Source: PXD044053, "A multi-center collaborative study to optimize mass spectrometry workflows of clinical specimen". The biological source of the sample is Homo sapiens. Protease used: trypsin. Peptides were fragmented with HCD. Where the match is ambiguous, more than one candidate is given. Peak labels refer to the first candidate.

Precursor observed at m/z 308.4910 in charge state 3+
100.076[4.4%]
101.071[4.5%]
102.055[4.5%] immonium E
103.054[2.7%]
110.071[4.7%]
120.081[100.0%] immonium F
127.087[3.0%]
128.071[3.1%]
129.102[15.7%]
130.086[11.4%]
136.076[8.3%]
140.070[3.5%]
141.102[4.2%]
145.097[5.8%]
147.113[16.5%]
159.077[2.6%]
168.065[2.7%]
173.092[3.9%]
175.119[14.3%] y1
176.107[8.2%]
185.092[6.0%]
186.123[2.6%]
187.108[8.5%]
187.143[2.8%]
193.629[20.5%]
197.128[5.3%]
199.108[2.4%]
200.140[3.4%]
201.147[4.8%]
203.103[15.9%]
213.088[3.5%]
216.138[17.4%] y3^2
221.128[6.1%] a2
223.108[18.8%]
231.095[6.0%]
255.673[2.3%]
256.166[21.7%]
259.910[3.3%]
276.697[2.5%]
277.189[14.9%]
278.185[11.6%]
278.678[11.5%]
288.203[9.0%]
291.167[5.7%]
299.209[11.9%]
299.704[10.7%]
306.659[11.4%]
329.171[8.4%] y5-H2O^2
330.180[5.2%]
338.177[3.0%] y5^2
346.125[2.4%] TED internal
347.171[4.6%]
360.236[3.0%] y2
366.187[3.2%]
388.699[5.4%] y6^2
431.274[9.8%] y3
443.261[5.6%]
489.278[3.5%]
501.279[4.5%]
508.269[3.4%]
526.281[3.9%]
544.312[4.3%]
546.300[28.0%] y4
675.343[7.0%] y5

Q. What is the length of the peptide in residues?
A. 7 residues in total.

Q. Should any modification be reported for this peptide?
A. Yes; carbamidomethylation on K6.

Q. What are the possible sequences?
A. {"FTEDAK(cam)R": 0.90}

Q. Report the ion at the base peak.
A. You are looking at immonium F at m/z 120.081, which corresponds to the immonium ion of phenylalanine.